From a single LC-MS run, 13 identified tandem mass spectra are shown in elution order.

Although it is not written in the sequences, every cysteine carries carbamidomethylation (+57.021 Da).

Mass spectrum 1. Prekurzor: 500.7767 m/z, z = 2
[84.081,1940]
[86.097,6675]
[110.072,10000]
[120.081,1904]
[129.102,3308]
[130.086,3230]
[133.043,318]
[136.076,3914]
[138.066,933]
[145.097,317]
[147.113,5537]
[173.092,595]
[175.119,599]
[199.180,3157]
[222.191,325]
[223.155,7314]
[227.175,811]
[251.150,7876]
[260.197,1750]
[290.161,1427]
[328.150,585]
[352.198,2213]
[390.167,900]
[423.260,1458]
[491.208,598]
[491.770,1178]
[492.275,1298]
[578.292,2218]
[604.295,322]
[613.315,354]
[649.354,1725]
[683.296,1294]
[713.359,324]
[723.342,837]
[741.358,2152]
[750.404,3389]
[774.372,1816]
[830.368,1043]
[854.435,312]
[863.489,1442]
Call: HLTPEYLK
ID confidence: confident, 99%
Interpreted peaks: y1 147.113, y2 260.197, y3 423.260, y5 649.354, y6 750.404, y7 863.489, b2 251.150, b3 352.198, b5 578.292, b6 741.358, b7 854.435, y1-H2O 129.102, y1-NH3 130.086, b6-H2O 723.342, a2 223.155, a6 713.359, parent-H2O^2 491.770, int(TPE) 328.150, int(PEY) 390.167, immonium K-NH3 84.081, immonium L/I 86.097, immonium H 110.072, immonium Y 136.076, parent-H2O^2+i 492.275

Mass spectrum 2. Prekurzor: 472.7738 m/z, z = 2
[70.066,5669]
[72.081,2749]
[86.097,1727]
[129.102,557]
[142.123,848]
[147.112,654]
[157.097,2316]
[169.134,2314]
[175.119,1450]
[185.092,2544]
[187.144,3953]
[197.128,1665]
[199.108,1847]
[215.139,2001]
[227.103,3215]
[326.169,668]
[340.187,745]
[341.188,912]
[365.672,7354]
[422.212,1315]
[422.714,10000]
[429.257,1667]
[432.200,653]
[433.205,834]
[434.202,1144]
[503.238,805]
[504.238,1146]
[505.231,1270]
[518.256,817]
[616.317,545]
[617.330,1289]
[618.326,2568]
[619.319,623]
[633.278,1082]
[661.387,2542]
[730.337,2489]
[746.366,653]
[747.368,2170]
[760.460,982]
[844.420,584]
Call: SPVGVGSITK
ID confidence: confident, 99%
Interpreted peaks: y1 147.112, y7 661.387, y8 760.460, y9^2 429.257, b2 185.092, y1-H2O 129.102, a2 157.097, immonium P 70.066, immonium V 72.081, immonium L/I 86.097

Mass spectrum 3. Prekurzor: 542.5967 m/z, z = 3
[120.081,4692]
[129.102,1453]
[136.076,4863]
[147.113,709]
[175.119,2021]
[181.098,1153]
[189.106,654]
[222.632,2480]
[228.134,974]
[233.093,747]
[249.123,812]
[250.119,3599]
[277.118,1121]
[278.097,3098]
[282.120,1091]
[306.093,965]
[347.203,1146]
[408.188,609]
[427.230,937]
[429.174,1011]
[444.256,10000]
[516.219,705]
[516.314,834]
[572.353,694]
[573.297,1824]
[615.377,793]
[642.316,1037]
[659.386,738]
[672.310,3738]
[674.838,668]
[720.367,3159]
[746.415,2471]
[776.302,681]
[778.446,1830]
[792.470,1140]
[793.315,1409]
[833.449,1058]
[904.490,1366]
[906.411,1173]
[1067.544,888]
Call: NYGSHYAIFEPATR
ID confidence: confident, 99%
Interpreted peaks: y1 175.119, y3 347.203, y4 444.256, y4^2 222.632, y5 573.297, y6 720.367, y7 833.449, y8 904.490, y9 1067.544, y12^2 674.838, b8 906.411, y4-NH3 427.230, b7-NH3 776.302, a2 250.119, int(FE-CO) 249.123, int(FE) 277.118, int(GSH) 282.120, immonium F 120.081, immonium Y 136.076

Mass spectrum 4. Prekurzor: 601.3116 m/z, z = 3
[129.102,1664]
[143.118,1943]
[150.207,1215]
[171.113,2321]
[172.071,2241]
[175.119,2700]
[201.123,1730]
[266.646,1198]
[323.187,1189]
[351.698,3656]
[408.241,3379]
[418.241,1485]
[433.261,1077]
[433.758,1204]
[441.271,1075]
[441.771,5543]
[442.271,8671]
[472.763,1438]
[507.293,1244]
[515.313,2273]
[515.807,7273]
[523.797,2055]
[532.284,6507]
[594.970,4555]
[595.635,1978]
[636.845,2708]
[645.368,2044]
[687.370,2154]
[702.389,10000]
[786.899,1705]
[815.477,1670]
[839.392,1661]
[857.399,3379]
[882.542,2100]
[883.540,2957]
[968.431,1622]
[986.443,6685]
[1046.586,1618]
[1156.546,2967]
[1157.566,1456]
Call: EVDRLEDELGINKDR isolated at M+1
ID confidence: probable, 90%
Interpreted peaks: y1 175.119, y3 418.241, y4 532.284, y4^2 266.646, y5 645.368, y5^2 323.187, y6 702.389, y6^2 351.698, y7 815.477, y7^2 408.241, y8^2 472.763, y13^2 786.899, b7 857.399, b8 986.443, b10 1156.546, b7-H2O 839.392, b8-H2O 968.431, a2 201.123, parent-H2O^3 594.970, int(LG-CO) 143.118, int(LG) 171.113

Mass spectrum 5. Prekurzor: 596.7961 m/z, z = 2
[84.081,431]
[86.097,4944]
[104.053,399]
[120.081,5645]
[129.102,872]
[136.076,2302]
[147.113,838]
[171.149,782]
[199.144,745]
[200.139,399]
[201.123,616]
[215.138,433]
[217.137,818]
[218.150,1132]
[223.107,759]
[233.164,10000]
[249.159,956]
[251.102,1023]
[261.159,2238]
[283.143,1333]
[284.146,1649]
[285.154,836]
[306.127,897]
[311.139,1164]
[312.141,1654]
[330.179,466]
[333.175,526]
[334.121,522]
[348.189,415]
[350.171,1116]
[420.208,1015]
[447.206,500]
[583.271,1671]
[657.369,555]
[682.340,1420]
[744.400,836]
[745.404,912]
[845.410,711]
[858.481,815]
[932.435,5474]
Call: FISYVYSDAK
ID confidence: confident, 99%
Interpreted peaks: y1 147.113, y2 218.150, y3 333.175, y4 420.208, y5 583.271, y6 682.340, y7 845.410, y8 932.435, b2 261.159, b3 348.189, y1-H2O 129.102, y2-H2O 200.139, y2-NH3 201.123, b3-H2O 330.179, a2 233.164, int(SY-CO) 223.107, int(SY) 251.102, int(SYV) 350.171, immonium K-NH3 84.081, immonium L/I 86.097, immonium F 120.081, immonium Y 136.076

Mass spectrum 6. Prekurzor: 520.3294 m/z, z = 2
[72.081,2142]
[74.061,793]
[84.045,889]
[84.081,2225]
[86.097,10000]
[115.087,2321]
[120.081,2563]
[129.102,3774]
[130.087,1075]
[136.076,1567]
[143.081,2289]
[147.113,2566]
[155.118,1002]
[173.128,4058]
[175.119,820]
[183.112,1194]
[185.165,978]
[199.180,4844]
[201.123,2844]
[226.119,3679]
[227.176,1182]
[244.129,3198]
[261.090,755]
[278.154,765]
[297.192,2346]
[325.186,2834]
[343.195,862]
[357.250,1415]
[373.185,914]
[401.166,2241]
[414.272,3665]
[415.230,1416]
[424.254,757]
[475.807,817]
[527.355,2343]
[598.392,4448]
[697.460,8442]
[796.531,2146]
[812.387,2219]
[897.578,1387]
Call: AATVVAIGPLK
ID confidence: confident, 99%
Interpreted peaks: y1 147.113, y3 357.250, y4 414.272, y5 527.355, y6 598.392, y7 697.460, y8 796.531, y9 897.578, b2 143.081, b3 244.129, b4 343.195, y1-H2O 129.102, y1-NH3 130.087, y10-H2O^2 475.807, b3-H2O 226.119, b4-H2O 325.186, b5-H2O 424.254, a2 115.087, int(TV-CO) 173.128, int(TV-H2O) 183.112, int(TV) 201.123, immonium V 72.081, immonium T 74.061, immonium K-NH3 84.081, immonium L/I 86.097

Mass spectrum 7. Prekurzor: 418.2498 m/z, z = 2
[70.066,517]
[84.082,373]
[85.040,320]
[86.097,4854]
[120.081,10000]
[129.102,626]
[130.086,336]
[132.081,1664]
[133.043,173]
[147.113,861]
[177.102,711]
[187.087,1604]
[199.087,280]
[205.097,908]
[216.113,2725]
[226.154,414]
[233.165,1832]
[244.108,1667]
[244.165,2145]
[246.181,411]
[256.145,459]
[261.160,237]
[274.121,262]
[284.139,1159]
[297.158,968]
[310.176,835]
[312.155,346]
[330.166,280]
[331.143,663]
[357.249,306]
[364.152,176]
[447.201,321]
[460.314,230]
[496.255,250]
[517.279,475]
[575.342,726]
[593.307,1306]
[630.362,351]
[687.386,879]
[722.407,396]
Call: LFDTLVK
ID confidence: confident, 99%
Interpreted peaks: y1 147.113, y2 246.181, y4 460.314, y5 575.342, y6 722.407, b2 261.160, y1-H2O 129.102, y1-NH3 130.086, a2 233.165, int(DTL-H2O) 312.155, int(DTL) 330.166, int(FDT) 364.152, immonium K-NH3 84.082, immonium L/I 86.097, immonium F 120.081

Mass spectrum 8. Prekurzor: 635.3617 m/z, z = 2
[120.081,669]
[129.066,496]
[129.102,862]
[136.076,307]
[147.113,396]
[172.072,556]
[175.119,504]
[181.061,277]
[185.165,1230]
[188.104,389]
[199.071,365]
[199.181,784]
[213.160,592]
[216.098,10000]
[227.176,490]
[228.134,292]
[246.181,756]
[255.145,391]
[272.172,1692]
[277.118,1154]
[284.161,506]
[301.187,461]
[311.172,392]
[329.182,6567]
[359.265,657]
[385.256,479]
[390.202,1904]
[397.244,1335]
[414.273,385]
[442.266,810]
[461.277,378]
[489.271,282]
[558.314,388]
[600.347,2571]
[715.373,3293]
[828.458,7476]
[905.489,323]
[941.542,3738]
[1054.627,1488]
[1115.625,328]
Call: TNLILDSQLPR
ID confidence: confident, 99%
Interpreted peaks: y1 175.119, y2 272.172, y3 385.256, y5 600.347, y6 715.373, y7 828.458, y8 941.542, y9 1054.627, b2 216.098, b3 329.182, b4 442.266, y2-NH3 255.145, b2-NH3 199.071, b3-H2O 311.172, a2 188.104, a3 301.187, a4 414.273, int(LI-CO) 199.181, int(LI) 227.176, int(NL) 228.134

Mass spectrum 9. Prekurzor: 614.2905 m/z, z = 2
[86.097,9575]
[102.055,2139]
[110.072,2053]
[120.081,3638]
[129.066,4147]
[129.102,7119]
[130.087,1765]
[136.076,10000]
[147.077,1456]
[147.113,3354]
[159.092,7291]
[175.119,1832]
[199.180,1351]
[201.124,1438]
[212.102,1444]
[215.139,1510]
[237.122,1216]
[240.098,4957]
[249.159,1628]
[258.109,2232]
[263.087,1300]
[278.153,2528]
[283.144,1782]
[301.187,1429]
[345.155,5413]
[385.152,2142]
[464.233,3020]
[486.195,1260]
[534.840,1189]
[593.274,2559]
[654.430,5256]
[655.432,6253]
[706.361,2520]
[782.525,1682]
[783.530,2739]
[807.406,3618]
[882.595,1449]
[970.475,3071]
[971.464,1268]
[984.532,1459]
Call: EQYTLEWMK
ID confidence: confident, 99%
Interpreted peaks: y1 147.113, y2 278.153, y3 464.233, y4 593.274, y5 706.361, y6 807.406, y7 970.475, b2 258.109, y1-H2O 129.102, y1-NH3 130.087, b2-H2O 240.098, a1 102.055, int(TL) 215.139, immonium L/I 86.097, immonium Y 136.076, immonium W 159.092

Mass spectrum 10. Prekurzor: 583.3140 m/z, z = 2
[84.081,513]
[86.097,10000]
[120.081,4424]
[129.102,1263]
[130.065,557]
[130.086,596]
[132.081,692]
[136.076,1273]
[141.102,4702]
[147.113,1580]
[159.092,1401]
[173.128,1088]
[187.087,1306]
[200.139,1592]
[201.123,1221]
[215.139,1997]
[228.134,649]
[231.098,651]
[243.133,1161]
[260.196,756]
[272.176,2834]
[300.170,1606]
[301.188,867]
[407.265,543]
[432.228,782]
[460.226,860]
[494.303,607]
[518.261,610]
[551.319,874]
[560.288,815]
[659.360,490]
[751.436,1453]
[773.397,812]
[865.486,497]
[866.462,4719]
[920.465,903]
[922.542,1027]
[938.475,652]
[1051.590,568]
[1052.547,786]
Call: LWDSLGSFIK
ID confidence: confident, 99%
Interpreted peaks: y1 147.113, y2 260.196, y3 407.265, y4 494.303, y5 551.319, y7 751.436, y8 866.462, y9 1052.547, b2 300.170, y1-H2O 129.102, y1-NH3 130.086, y9-NH3^2 518.261, a2 272.176, int(SL-CO) 173.128, int(SL) 201.123, immonium K-NH3 84.081, immonium L/I 86.097, immonium F 120.081, immonium W 159.092
Likely interfering peptide: ASITELGGVFNVQMGPK/3 at m/z 583.31, with y3 301.188, y4 432.228, y5 560.288, y7 773.397, y8 920.465

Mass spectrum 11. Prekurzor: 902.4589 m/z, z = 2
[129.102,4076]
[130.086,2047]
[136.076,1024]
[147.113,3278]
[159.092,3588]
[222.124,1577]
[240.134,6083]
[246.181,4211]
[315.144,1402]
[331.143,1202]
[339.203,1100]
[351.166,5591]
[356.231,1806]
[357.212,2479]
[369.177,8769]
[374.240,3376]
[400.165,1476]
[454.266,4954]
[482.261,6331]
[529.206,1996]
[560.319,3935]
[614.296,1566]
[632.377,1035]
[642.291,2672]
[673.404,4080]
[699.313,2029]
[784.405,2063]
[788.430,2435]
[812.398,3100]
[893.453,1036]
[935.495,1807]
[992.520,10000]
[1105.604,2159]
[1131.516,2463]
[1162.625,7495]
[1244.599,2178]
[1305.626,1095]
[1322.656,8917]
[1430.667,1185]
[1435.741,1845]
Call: [Gln->pyro-Glu]-QKEICGLGFDLWQVK
ID confidence: confident, 99%
Interpreted peaks: y1 147.113, y2 246.181, y3 374.240, y4 560.319, y5 673.404, y6 788.430, y7 935.495, y8 992.520, y9 1105.604, y10 1162.625, y11 1322.656, y12 1435.741, b2 240.134, b3 369.177, b4 482.261, b5 642.291, b6 699.313, b7 812.398, b10 1131.516, b11 1244.599, b12 1430.667, y1-H2O 129.102, y1-NH3 130.086, y3-H2O 356.231, y3-NH3 357.212, y11-NH3 1305.626, b2-H2O 222.124, b3-H2O 351.166, a4 454.266, a5 614.296, a7 784.405, parent-H2O^2 893.453, int(WQ) 315.144, int(ICG) 331.143, immonium W 159.092

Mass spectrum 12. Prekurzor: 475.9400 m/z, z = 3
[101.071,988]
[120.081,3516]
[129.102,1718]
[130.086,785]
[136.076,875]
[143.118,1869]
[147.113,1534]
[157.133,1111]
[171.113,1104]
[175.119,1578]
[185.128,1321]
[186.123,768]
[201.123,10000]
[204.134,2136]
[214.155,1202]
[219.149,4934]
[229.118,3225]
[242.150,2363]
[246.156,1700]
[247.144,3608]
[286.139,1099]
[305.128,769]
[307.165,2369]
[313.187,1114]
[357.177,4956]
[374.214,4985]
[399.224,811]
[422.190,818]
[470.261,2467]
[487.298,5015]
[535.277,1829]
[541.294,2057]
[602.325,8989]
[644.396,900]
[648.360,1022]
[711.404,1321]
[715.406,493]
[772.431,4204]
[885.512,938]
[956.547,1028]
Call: DIQLALGLDLQAR
ID confidence: confident, 99%
Interpreted peaks: y1 175.119, y2 246.156, y3 374.214, y4 487.298, y5 602.325, y6 715.406, y7 772.431, y8 885.512, y9 956.547, b2 229.118, b3 357.177, b4 470.261, b5 541.294, b7 711.404, a2 201.123, int(LG-CO) 143.118, int(LA-CO) 157.133, int(LG) 171.113, int(LA) 185.128, int(IQ-CO) 214.155, int(IQ) 242.150, int(GLD) 286.139, int(QLA) 313.187, int(LGLD) 399.224, immonium Q 101.071

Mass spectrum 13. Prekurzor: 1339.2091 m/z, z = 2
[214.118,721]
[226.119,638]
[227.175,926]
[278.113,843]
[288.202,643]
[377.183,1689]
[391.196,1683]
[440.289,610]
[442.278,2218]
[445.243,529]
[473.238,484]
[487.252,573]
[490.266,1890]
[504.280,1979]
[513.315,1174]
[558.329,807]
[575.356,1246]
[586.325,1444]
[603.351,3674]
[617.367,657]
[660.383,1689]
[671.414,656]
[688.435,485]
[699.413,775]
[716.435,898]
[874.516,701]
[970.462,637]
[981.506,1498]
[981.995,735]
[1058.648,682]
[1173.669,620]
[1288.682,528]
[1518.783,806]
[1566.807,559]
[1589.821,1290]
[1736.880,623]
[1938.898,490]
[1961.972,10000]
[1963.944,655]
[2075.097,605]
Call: LIVNYIPQFATEDDLATIFAPIGR
ID confidence: probable, 90%
Interpreted peaks: y4 442.278, y5 513.315, y6 660.383, y8 874.516, y10 1058.648, y11 1173.669, y12 1288.682, y14 1518.783, y15 1589.821, y16 1736.880, y18 1961.972, y18^2 981.506, y19 2075.097, b2 227.175, b4 440.289, b5 603.351, b6 716.435, b5-NH3 586.325, b6-NH3 699.413, a5 575.356, int(VN) 214.118, int(PQ) 226.119, int(NY) 278.113, int(VNY) 377.183, int(NYI) 391.196, int(IVNY) 490.266

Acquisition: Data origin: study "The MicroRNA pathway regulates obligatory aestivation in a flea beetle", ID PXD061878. Material from Psylliodes chrysocephalus was analysed. Experimental condition: material: whole body, adult females (pool of 4). Cleavage enzyme: trypsin. Fragmentation: HCD; instrument: Q Exactive.